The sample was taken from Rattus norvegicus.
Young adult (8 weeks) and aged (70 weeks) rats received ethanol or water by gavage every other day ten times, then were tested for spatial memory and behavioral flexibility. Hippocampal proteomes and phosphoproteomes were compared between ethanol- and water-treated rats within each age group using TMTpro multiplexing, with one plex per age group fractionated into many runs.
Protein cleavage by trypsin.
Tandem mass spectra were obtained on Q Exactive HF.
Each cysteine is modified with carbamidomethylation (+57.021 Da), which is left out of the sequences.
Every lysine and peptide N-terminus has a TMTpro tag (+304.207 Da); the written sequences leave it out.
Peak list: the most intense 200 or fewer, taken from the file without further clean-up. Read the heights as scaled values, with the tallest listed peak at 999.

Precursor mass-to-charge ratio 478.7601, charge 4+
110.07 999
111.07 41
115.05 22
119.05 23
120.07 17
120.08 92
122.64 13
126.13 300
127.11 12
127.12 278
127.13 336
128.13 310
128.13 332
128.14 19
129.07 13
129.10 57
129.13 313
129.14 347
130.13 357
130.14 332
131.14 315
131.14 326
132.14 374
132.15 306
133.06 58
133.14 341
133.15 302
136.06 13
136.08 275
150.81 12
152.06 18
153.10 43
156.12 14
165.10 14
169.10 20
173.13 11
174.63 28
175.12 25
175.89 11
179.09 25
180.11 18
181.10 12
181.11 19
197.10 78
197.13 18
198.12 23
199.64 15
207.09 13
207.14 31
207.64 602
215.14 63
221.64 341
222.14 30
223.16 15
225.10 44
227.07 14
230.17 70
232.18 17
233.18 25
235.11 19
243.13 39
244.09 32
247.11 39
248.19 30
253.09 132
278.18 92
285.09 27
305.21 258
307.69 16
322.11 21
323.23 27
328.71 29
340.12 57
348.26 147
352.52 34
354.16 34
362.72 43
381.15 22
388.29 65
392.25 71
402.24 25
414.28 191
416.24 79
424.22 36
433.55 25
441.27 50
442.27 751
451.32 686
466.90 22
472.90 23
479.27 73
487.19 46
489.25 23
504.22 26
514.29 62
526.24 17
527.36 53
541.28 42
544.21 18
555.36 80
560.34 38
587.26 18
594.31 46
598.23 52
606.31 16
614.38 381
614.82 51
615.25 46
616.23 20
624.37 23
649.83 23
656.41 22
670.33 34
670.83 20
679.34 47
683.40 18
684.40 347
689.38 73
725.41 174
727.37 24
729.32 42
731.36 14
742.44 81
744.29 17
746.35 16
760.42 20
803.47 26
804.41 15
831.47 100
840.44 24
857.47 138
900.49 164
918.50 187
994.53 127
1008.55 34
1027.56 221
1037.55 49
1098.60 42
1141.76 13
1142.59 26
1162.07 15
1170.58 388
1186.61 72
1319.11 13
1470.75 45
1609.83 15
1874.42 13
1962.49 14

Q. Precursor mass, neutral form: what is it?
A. It comes to 1911.011 Da, via (m/z − 1.00728) × 4.

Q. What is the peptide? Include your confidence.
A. HLEFSHDQYK (high)

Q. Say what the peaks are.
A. 110.07 H immonium, 111.07 H immonium iso1, 120.08 F immonium, 126.13 reporter ion, 127.12 reporter ion, 127.13 reporter ion, 128.13 reporter ion, 128.13 reporter ion, 128.14 reporter ion, 129.13 reporter ion, 129.14 reporter ion, 130.13 reporter ion, 130.14 reporter ion, 131.14 reporter ion, 131.14 reporter ion, 132.14 reporter ion, 132.15 reporter ion, 133.14 reporter ion, 133.15 reporter ion, 136.08 Y immonium, 197.10 int. SH-CO, 207.09 int. SH-H2O, 215.14 int. LE-CO, 221.64 b1^2, 222.14 b1^2 iso1, 225.10 int. SH, 235.11 int. FS, 243.13 int. LE, 244.09 int. DQ, 253.09 int. HD, 278.18 b2^2, 305.21 tag ion, 307.69 y2^2, 322.11 int. SHD-H2O, 340.12 int. SHD, 352.52 b6^3, 381.15 int. HDQ, 414.28 a1, 416.24 b4^2, 433.55 b8^3, 442.27 b1, 451.32 y1, 487.19 int. FSHD, 489.25 y5-NH3^2, 527.36 a2, 541.28 y6^2, 544.21 int. HDQY, 555.36 b2, 606.31 y7-NH3^2, 614.38 y2, 614.82 y7^2, 649.83 b8^2, 656.41 a3, 670.33 y8-H2O^2, 679.34 y8^2, 684.40 b3, 725.41 y3-NH3, 727.37 y9-NH3^2, 731.36 b9^2, 742.44 y3, 803.47 a4, 831.47 b4, 840.44 y4-NH3, 857.47 y4, 900.49 b5-H2O, 918.50 b5, 994.53 y5, 1037.55 b6-H2O, 1142.59 a7, 1170.58 b7, 1470.75 y9

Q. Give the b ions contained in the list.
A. b1, b2, b3, b4, b5, b6, b7, b8 and b9.

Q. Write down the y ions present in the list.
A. y1, y2, y3, y4, y5, y6, y7, y8 and y9.

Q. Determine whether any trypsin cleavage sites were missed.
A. Zero missed sites.